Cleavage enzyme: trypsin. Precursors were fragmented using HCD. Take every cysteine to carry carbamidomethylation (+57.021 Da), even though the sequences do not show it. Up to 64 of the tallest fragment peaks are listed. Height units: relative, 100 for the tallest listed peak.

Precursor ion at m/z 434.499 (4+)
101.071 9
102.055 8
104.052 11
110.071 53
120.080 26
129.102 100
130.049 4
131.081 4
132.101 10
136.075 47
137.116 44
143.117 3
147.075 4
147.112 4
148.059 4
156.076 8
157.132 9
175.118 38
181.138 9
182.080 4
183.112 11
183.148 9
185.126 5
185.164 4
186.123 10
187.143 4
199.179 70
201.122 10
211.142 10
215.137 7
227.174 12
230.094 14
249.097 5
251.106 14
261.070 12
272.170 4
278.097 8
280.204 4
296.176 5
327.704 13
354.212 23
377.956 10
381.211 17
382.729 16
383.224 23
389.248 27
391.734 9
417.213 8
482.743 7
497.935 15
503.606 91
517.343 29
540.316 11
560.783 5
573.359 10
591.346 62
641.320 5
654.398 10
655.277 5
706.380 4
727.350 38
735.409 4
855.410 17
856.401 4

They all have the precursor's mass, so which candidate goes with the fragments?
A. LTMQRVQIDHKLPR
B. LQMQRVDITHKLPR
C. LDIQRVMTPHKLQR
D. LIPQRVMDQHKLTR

D.

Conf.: near certain
Matched peaks:
101.071 → imm Q
104.052 → imm M
110.071 → imm H
175.118 → y1
186.123 → y3-H2O^2
199.179 → a2
227.174 → b2
327.704 → y5^2
377.956 → y12^4
382.729 → y6-H2O^2
383.224 → y6-NH3^2
389.248 → y3
391.734 → y6^2
503.606 → y12^3
517.343 → y4
654.398 → y5
706.380 → y11^2
727.350 → PQRVMD internal